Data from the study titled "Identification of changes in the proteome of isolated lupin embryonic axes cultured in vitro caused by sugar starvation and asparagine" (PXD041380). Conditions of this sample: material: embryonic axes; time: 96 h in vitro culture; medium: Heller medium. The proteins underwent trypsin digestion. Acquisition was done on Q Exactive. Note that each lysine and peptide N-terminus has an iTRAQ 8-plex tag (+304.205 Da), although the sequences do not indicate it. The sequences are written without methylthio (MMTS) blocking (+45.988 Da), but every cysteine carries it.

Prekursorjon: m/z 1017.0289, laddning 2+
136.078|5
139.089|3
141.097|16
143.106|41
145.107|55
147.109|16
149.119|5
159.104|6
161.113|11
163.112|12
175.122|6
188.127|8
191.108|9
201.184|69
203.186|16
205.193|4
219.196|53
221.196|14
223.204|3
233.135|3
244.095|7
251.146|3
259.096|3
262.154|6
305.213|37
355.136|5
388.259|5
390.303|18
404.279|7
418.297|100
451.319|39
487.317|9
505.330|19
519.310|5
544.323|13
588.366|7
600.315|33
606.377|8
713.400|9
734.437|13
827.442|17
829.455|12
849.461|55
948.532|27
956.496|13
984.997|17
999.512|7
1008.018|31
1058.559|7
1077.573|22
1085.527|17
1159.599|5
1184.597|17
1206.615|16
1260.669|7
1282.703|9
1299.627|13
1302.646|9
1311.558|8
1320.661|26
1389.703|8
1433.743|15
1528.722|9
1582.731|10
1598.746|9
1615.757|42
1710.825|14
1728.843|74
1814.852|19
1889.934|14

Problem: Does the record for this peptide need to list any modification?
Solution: No, none to report.

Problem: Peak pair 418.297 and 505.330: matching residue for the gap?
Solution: Observed difference: 87.033. Matching residue: serine (S). Residue mass: 87.032.

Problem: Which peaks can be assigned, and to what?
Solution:
  451.319 y1 +K
  600.315 y2 +C
  713.400 y3 +I
  827.442 y4 +N
  1085.527 y6 +EE
  1184.597 y7 +V
  1299.627 y8 +D
  1528.722 y10 +TQ
  1615.757 y11 +S
  418.297 b1 +I
  505.330 b2 +S
  606.377 b3 +T
  734.437 b4 +Q
  849.461 b5 +D
  948.532 b6 +V
  1077.573 b7 +E
  1206.615 b8 +E
  1320.661 b9 +N
  1433.743 b10 +I
  1582.731 b11 +C
  1598.746 y11-NH3
  487.317 b2-H2O
  588.366 b3-H2O
  1302.646 b9-H2O
  390.303 a1
  1008.018 parent-H2O++
  244.095 internal QD
  305.213 cleaved tag

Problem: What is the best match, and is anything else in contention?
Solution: ISTQDVEENICK, probability 99%

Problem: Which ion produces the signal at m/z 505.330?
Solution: The peak at m/z 505.330 comes from b2, that is, the first 2 residues (IS), charge 1+.

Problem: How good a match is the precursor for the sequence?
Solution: theoretical_mz=1017.0288; error=+0.1 ppm.

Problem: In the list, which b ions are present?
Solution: b1, b2, b3, b4, b5, b6, b7, b8, b9, b10 and b11.